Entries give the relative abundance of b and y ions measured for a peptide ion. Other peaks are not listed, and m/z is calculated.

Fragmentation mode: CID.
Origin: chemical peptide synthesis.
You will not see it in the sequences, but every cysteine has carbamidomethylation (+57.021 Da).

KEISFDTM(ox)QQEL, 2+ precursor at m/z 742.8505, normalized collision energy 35
258.145(3) <b2>
261.145(3) <y2>
360.682(1) <b6 2+>
371.229(29) <b3>
389.203(6) <y3>
411.206(1) <b7 2+>
458.261(10) <b4>
517.262(3) <y4>
548.753(8) <b9 2+>
605.329(45) <b5>
612.782(18) <b10 2+>
664.297(16) <y5>
677.303(100) <b11 2+>
720.356(26) <b6>
765.345(14) <y6>
821.404(12) <b7>
880.372(21) <y7>
968.439(18) <b8>
1027.440(12) <y8>
1096.498(20) <b9>
1114.472(33) <y9>
1224.557(24) <b10>
1227.556(4) <y10>
1353.599(2) <b11>

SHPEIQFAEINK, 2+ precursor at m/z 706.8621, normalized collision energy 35
225.098(23) <b2>
261.156(2) <y2>
322.151(1) <b3>
374.240(2) <y3>
420.206(1) <b7 2+>
425.227(1) <y7 2+>
451.194(2) <b4>
455.725(1) <b8 2+>
503.282(3) <y4>
520.246(1) <b9 2+>
546.290(1) <y9 2+>
564.278(3) <b5>
574.320(3) <y5>
594.817(27) <y10 2+>
633.809(1) <b11 2+>
663.346(1) <y11 2+>
692.336(3) <b6>
721.388(4) <y6>
839.405(2) <b7>
849.446(5) <y7>
910.442(3) <b8>
962.531(6) <y8>
1039.484(5) <b9>
1091.573(3) <y9>
1152.568(4) <b10>
1188.626(100) <y10>
1266.611(2) <b11>

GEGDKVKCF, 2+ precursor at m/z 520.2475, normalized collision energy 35
166.086(3) <y1>
187.071(14) <b2>
244.093(4) <b3>
244.111(4) <b5 2+>
277.144(1) <y4 2+>
326.117(50) <y2>
341.191(10) <y5 2+>
357.693(2) <b7 2+>
359.120(13) <b4>
398.705(6) <y6 2+>
427.215(100) <y7 2+>
437.708(99) <b8 2+>
454.212(20) <y3>
487.215(10) <b5>
491.737(21) <y8 2+>
553.280(16) <y4>
586.283(44) <b6>
681.375(23) <y5>
714.378(39) <b7>
796.402(3) <y6>
853.424(34) <y7>
874.409(2) <b8>

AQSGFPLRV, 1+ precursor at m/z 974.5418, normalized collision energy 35
274.187(1) <y2>
287.135(1) <b3>
344.156(1) <b4>
387.271(2) <y3>
484.324(30) <y4>
491.225(9) <b5>
588.278(2) <b6>
631.393(13) <y5>
688.414(28) <y6>
701.362(7) <b7>
775.446(26) <y7>
857.463(100) <b8>
903.505(5) <y8>

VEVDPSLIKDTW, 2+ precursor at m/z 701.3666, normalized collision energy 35
205.097(4) <y1>
229.118(29) <b2>
306.145(7) <y2>
328.187(8) <b3>
388.221(1) <y6 2+>
421.172(1) <y3>
431.737(1) <y7 2+>
443.214(34) <b4>
480.263(21) <y8 2+>
491.284(1) <b9 2+>
537.777(3) <y9 2+>
540.266(2) <b5>
549.267(51) <y4>
587.311(17) <y10 2+>
599.322(13) <b11 2+>
627.298(3) <b6>
651.832(4) <y11 2+>
662.351(24) <y5>
740.383(15) <b7>
775.435(4) <y6>
853.467(34) <b8>
862.467(6) <y7>
959.520(100) <y8>
981.562(3) <b9>
1074.547(29) <y9>
1096.589(11) <b10>
1173.615(25) <y10>
1197.636(30) <b11>
1302.658(1) <y11>

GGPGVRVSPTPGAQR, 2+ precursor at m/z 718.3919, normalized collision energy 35
212.103(1) <b3>
269.124(9) <b4>
303.178(5) <y2>
312.185(1) <b7 2+>
368.193(14) <b5>
374.215(5) <y3>
404.227(2) <b9 2+>
407.214(2) <y8 2+>
431.236(5) <y4>
503.277(2) <b11 2+>
524.294(31) <b6>
528.289(52) <y5>
531.788(6) <b12 2+>
534.799(7) <y10 2+>
567.307(6) <b13 2+>
584.333(6) <y11 2+>
612.844(8) <y12 2+>
623.362(17) <b7>
629.337(8) <y6>
631.336(13) <b14 2+>
661.370(21) <y13 2+>
689.881(14) <y14 2+>
710.394(75) <b8>
726.389(49) <y7>
807.447(4) <b9>
813.421(100) <y8>
908.495(84) <b10>
912.490(84) <y9>
1005.548(2) <b11>
1062.569(17) <b12>
1068.591(2) <y10>
1133.606(28) <b13>
1224.681(2) <y12>
1261.665(54) <b14>
1321.734(1) <y13>